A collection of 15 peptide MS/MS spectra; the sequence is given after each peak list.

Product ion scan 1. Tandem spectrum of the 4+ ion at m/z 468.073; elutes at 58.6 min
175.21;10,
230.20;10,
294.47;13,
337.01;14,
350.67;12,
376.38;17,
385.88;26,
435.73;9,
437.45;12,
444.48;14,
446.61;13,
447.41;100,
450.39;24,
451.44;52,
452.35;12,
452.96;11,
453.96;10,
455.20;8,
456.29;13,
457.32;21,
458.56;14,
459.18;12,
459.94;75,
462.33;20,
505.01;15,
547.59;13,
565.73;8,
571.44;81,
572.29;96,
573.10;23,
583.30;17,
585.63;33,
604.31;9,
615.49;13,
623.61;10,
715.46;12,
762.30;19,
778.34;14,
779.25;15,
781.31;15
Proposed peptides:
1) [+229.1629]-K[+229.1629]LPK[+229.1629]PLEK[+229.1629], probability 90%
Modifications: a TMT 6/10/11-plex tag on the N-terminus, a TMT 6/10/11-plex tag on K1, a TMT 6/10/11-plex tag on K4 and a TMT 6/10/11-plex tag on K8; Monoisotopic mass: 1868.2634 Da; Protein's organism: Homo sapiens; Order not shown by the fragments: P3-K4, P5-E7
What each peak is:
294.47,b1++
376.38,y1+
385.88,b4+++
585.63,y6++
715.46,y4+

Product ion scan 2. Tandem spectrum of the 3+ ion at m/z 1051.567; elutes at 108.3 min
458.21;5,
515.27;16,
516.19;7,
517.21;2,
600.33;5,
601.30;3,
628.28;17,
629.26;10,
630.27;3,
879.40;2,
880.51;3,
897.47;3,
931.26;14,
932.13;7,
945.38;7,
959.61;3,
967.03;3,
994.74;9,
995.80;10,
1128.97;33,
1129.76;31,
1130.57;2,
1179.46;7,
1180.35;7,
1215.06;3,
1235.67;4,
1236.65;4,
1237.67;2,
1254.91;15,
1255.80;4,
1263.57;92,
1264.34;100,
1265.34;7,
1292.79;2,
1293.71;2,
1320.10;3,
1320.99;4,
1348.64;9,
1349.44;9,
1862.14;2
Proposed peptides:
1) [+42.0106]-MFHGIPATPGIGAPGNK[+229.1629]PELYEEVK[+229.1629], probability 90%
Modifications: acetylation on the N-terminus, a TMT 6/10/11-plex tag on K17 and a TMT 6/10/11-plex tag on K25; Monoisotopic mass: 3151.6782 Da; Protein's organism: Homo sapiens; Order not shown by the fragments: M1-H3, P6-A7, P9-G12, P14-K17, P18-K25
What each peak is:
458.21,b3+
515.27,b4+
516.19,b4+ M+1
600.33,a5+
628.28,b5+
897.47,b8+
931.26,y12++
959.61,b17++
967.03,y13++
994.74,y14++ or b9+
1128.97,y17++ or b20++
1179.46,y18++
1235.67,y8+
1236.65,y8+ M+1
1254.91,y20-NH3++
1263.57,y20++
1292.79,b13+
1293.71,b13+ M+1
1320.10,y21++
1348.64,y22++

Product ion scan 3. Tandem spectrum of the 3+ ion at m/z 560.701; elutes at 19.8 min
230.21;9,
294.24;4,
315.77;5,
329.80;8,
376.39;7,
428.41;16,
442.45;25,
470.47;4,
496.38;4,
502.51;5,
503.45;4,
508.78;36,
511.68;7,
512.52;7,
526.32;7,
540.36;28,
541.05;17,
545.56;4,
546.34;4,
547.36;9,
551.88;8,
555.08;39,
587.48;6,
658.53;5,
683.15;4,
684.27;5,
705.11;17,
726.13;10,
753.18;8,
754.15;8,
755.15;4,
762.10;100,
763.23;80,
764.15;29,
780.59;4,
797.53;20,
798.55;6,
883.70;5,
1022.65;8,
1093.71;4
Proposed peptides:
1) [+229.1629]-K[+229.1629]APQPAK[+229.1629]PR, probability 99%
Modifications: a TMT 6/10/11-plex tag on the N-terminus, a TMT 6/10/11-plex tag on K1 and a TMT 6/10/11-plex tag on K7; Monoisotopic mass: 1679.0815 Da; Protein's organism: Homo sapiens; Order not shown by the fragments: P3-Q4, P5-A6, P8-R9
What each peak is:
294.24,b1++
329.80,b2++
442.45,b4++
526.32,b6++
547.36,y8++
555.08,p-H2O+++
587.48,b1+
658.53,b2+
705.11,b7++
780.59,y5-NH3+
797.53,y5+
798.55,y5+ M+1
883.70,b4+
1022.65,y7+
1093.71,y8+

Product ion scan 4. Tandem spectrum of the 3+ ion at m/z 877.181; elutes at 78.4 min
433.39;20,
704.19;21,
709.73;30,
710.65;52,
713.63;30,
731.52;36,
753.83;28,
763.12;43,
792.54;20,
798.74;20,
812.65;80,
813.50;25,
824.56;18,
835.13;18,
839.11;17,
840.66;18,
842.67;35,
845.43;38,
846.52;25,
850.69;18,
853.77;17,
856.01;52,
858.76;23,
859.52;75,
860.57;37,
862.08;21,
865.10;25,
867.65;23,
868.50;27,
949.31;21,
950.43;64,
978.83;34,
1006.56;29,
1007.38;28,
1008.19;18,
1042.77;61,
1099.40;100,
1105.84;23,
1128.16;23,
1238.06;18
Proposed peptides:
1) [+229.1629]-VK[+229.1629]HEVSGETVVFQGGALGK[+229.1629], probability 99%
Modifications: a TMT 6/10/11-plex tag on the N-terminus, a TMT 6/10/11-plex tag on K2 and a TMT 6/10/11-plex tag on K19; Monoisotopic mass: 2628.5208 Da; Protein's organism: Homo sapiens; Order not shown by the fragments: V1-T9, G15-A16, G18-K19
What each peak is:
433.39,y2+
713.63,b9++
731.52,y6+
763.12,b10++
812.65,b11++
859.52,y7+
860.57,y7+ M+1
950.43,b13++
978.83,b14++
1006.56,y8+
1042.77,b16++
1099.40,b17++
1105.84,y9+

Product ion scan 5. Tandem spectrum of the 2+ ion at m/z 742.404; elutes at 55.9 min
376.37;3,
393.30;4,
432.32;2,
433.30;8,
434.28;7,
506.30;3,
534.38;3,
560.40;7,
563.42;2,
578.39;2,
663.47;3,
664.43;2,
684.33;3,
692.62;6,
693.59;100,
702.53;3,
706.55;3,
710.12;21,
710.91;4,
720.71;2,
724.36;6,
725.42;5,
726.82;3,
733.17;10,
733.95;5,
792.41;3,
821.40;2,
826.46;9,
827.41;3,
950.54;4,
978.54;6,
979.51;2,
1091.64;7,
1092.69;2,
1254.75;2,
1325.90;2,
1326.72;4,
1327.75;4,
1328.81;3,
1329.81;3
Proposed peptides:
1) [+229.1629]-YIGEEESAK[+229.1629], probability 99%
Modifications: a TMT 6/10/11-plex tag on the N-terminus and a TMT 6/10/11-plex tag on K9; Monoisotopic mass: 1482.7972 Da; Protein's organism: Homo sapiens; Order not shown by the fragments: S7-A8
What each peak is:
376.37,y1+
393.30,b1+
506.30,b2+
534.38,y3+
563.42,b3+
663.47,y4+
733.17,p-H2O++
792.41,y5+
821.40,b5+
950.54,b6+
978.54,y7+
979.51,y7+ M+1
1091.64,y8+
1092.69,y8+ M+1

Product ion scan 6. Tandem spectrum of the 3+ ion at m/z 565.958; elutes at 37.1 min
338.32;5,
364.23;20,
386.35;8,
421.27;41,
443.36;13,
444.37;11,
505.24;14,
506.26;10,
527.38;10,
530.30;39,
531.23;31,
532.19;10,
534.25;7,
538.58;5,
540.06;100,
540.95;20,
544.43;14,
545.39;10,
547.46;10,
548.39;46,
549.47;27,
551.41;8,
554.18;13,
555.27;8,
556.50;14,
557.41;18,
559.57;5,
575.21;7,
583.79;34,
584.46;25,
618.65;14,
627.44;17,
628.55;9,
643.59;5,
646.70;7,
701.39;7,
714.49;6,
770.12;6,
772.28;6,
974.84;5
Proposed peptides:
1) [+229.1629]-EPGSGGPQNLSGPGGR, probability 90%
Modifications: a TMT 6/10/11-plex tag on the N-terminus; Monoisotopic mass: 1694.8539 Da; Protein's organism: Homo sapiens; Order not shown by the fragments: E1-G6, P7-N9, P13-R16
What each peak is:
386.35,y4+
443.36,y5+ or y9++
527.38,b9++
530.30,y6+
583.79,b10++
627.44,b11++
643.59,y7+
714.49,b6+

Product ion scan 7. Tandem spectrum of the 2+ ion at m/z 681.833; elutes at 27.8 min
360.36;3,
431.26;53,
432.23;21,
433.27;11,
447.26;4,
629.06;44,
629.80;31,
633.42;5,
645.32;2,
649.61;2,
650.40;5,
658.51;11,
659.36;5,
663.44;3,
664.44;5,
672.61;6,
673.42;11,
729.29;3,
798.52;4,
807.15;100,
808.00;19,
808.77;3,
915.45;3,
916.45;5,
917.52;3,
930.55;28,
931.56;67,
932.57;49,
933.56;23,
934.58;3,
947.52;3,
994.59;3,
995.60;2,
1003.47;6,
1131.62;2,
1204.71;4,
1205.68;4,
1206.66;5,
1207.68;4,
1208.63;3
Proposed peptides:
1) [+229.1629]-WQENSEQGR, probability 85%
2) another sequence or form, probability 15%
Modifications: a TMT 6/10/11-plex tag on the N-terminus; Monoisotopic mass: 1361.6527 Da; Protein's organism: Homo sapiens; Order not shown by the fragments: Q2-E6, G8-R9
What each peak is:
360.36,y3+
645.32,a3+
930.55,y8-NH3+
947.52,y8+
1003.47,b6+
1131.62,b7+

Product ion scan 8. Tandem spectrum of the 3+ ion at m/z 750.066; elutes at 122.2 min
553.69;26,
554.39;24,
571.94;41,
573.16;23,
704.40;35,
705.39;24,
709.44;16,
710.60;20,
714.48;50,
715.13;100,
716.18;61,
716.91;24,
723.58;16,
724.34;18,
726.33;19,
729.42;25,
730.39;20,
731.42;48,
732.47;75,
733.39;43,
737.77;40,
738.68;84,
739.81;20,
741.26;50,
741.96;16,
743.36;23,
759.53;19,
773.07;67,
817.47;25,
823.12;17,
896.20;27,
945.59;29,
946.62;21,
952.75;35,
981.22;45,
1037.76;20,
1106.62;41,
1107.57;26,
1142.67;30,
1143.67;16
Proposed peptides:
1) [+229.1629]-LAYQGQDTPEVLMDIGLR, probability 90%
Modifications: a TMT 6/10/11-plex tag on the N-terminus; Monoisotopic mass: 2247.1772 Da; Protein's organism: Homo sapiens; Order not shown by the fragments: L1-T8, P9-V11, M13-D14
What each peak is:
571.94,y10++
704.40,y6+
773.07,b12++
817.47,y7+
896.20,b14++
952.75,b15++
981.22,b16++
1037.76,b17++
1106.62,b8+
1107.57,b8+ M+1
1142.67,y10+
1143.67,y10+ M+1

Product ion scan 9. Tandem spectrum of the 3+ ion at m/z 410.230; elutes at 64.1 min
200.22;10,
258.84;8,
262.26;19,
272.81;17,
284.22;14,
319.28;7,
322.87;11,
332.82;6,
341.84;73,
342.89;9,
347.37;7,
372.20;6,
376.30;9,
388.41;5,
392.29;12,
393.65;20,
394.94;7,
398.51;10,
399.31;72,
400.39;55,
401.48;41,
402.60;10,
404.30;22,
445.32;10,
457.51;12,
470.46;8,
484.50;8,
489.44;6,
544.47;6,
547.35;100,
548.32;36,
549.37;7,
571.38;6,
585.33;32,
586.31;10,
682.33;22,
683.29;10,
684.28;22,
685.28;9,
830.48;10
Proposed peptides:
1) [+229.1629]-AVFPWHSR, probability 99%
Modifications: a TMT 6/10/11-plex tag on the N-terminus; Monoisotopic mass: 1227.6716 Da; Protein's organism: Homo sapiens; Order not shown by the fragments: A1-F3, S7-R8
What each peak is:
200.22,y3++
262.26,y2+
284.22,y4-H2O++
322.87,b4++
332.82,y5-H2O++
341.84,y5++
399.31,y3+
404.30,p-H2O+++
484.50,b6++
547.35,b3+
548.32,b3+ M+1
585.33,y4+
586.31,y4+ M+1
682.33,y5+
683.29,y5+ M+1
830.48,b5+

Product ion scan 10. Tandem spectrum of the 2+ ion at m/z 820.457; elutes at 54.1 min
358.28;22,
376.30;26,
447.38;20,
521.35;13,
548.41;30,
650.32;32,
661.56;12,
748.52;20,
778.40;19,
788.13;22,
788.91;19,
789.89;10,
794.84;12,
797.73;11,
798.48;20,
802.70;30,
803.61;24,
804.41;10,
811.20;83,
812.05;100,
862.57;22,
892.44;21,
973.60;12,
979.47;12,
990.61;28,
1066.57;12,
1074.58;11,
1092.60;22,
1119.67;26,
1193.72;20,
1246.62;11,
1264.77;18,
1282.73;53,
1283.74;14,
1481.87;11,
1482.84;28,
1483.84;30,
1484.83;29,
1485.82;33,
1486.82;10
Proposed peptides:
1) [+229.1629]-QYEQNSLTAK[+229.1629], probability 99%
Modifications: a TMT 6/10/11-plex tag on the N-terminus and a TMT 6/10/11-plex tag on K10; Monoisotopic mass: 1638.8983 Da; Protein's organism: Homo sapiens; Order not shown by the fragments: none
What each peak is:
358.28,b1+
376.30,y1+
447.38,y2+
521.35,b2+
548.41,y3+
650.32,b3+
661.56,y4+
748.52,y5+
778.40,b4+
811.20,p-H2O++
862.57,y6+
892.44,b5+
973.60,y7-NH3+
979.47,b6+
990.61,y7+
1074.58,b7-H2O+
1092.60,b7+
1119.67,y8+
1193.72,b8+
1246.62,b9-H2O+
1264.77,b9+ or y9-H2O+
1282.73,y9+
1283.74,y9+ M+1

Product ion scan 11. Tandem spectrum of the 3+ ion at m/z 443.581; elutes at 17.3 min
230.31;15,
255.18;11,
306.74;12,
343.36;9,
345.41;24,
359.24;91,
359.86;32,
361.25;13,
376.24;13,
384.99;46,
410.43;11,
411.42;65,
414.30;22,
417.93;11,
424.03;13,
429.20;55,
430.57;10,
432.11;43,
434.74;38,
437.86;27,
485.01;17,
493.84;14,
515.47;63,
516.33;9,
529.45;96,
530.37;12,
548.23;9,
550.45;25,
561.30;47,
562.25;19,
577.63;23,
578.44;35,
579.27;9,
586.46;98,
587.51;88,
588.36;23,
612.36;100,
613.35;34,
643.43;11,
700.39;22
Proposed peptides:
1) [+229.1629]-MAERPTAAPR, probability 99%
Modifications: a TMT 6/10/11-plex tag on the N-terminus; Monoisotopic mass: 1327.7233 Da; Protein's organism: Homo sapiens; Order not shown by the fragments: P5-T6, P9-R10
What each peak is:
255.18,y2-NH3+
306.74,y6++
343.36,y3+
359.24,b4++
361.25,b1+
384.99,y7++
414.30,y4+
432.11,b2+
437.86,p-H2O+++
485.01,y9++ or b7-H2O++
493.84,b7++
529.45,b8++
561.30,b3+
562.25,b3+ M+1
612.36,y6+
613.35,y6+ M+1
700.39,b4-NH3+

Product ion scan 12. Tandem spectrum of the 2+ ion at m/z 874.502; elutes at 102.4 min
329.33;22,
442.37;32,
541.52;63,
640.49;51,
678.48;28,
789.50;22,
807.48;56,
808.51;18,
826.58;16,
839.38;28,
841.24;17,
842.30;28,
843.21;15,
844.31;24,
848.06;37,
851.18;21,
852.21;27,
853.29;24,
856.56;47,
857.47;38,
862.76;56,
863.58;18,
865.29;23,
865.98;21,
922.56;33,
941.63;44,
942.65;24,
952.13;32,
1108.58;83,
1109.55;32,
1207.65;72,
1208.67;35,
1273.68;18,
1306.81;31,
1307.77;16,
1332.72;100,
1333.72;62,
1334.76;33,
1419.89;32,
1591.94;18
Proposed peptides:
1) [+229.1629]-VLVVWDETSNK[+229.1629], probability 99%
Modifications: a TMT 6/10/11-plex tag on the N-terminus and a TMT 6/10/11-plex tag on K11; Monoisotopic mass: 1746.9922 Da; Protein's organism: Homo sapiens; Order not shown by the fragments: T8-K11
What each peak is:
329.33,b1+
442.37,b2+
541.52,b3+
640.49,b4+
678.48,y4+
789.50,y5-H2O+
807.48,y5+
808.51,y5+ M+1
826.58,b5+
922.56,y6+
941.63,b6+
942.65,b6+ M+1
1108.58,y7+
1109.55,y7+ M+1
1207.65,y8+
1208.67,y8+ M+1
1306.81,y9+
1307.77,y9+ M+1
1419.89,y10+

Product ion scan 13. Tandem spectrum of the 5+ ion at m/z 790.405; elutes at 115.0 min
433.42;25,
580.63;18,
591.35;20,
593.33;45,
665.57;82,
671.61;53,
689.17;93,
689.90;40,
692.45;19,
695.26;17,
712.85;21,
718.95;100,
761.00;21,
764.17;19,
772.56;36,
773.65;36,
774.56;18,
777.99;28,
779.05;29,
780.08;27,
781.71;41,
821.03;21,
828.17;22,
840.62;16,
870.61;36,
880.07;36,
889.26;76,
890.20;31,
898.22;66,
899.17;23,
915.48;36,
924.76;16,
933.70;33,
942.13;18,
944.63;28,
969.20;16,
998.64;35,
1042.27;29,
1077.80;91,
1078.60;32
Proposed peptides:
1) [+229.1629]-GISEDSHLESLQDVGQSAAPTFMISPETVTGTGK[+229.1629], probability 90%
Modifications: a TMT 6/10/11-plex tag on the N-terminus and a TMT 6/10/11-plex tag on K34; Monoisotopic mass: 3946.9876 Da; Protein's organism: Homo sapiens; Order not shown by the fragments: G1-D13, G15-S17, P20-V29, G31-T32, G33-K34
What each peak is:
433.42,y2+
591.35,y4+
692.45,y5+
821.03,b13++
870.61,b14++
898.22,y15++
933.70,y16++
969.20,y17++
1042.27,b18++
1077.80,b19++

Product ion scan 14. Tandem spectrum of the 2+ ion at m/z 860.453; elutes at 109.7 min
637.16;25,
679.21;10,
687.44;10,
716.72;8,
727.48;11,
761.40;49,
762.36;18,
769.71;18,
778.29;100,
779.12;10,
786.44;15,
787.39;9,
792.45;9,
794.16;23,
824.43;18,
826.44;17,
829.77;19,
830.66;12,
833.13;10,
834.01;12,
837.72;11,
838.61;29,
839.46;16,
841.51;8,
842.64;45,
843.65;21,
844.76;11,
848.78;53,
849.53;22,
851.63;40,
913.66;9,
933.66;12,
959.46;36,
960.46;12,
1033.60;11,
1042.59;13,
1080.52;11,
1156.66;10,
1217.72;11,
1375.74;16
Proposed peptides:
1) [+229.1629]-DGTHFGDVLNFLR, probability 99%
Modifications: a TMT 6/10/11-plex tag on the N-terminus; Monoisotopic mass: 1718.8943 Da; Protein's organism: Homo sapiens; Order not shown by the fragments: G2-T3, G6-D7, V8-R13
What each peak is:
761.40,y6+
762.36,y6+ M+1
826.44,b6-H2O+
851.63,p-H2O++
933.66,y8+
959.46,b7+
960.46,b7+ M+1
1080.52,y9+
1217.72,y10+
1375.74,y12+

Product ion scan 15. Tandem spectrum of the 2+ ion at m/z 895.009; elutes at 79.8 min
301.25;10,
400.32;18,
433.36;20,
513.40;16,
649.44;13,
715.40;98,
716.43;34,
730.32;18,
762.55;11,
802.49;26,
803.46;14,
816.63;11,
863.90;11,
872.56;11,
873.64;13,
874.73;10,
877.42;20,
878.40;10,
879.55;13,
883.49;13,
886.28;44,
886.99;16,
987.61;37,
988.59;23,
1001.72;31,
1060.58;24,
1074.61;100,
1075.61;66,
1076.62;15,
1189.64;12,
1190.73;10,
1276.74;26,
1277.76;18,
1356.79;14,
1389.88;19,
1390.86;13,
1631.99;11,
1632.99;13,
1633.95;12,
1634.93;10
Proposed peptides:
1) [+229.1629]-AVLSDSPQLSEGK[+229.1629], probability 99%
Modifications: a TMT 6/10/11-plex tag on the N-terminus and a TMT 6/10/11-plex tag on K13; Monoisotopic mass: 1788.0035 Da; Protein's organism: Homo sapiens; Order not shown by the fragments: P7-Q8, S10-E11, G12-K13
What each peak is:
301.25,b1+
400.32,b2+
433.36,y2+
513.40,b3+
649.44,y4+
715.40,b5+
716.43,b5+ M+1
762.55,y5+
802.49,b6+
803.46,b6+ M+1
872.56,y6-H2O+
886.28,p-H2O++
886.99,p-NH3++
987.61,y7+
988.59,y7+ M+1
1074.61,y8+
1075.61,y8+ M+1
1189.64,y9+
1190.73,y9+ M+1
1276.74,y10+
1277.76,y10+ M+1
1356.79,b11+
1389.88,y11+
1390.86,y11+ M+1

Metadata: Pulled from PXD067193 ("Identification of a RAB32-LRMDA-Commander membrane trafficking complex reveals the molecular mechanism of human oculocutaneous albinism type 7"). Biological source: Homo sapiens. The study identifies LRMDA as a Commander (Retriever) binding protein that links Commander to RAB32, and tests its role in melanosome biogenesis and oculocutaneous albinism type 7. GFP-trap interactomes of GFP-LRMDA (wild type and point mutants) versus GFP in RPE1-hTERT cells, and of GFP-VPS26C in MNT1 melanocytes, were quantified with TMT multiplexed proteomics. The peptides result from digestion with trypsin. The fragments were produced by CID. The fragment scans are low resolution (about ±0.5 m/z).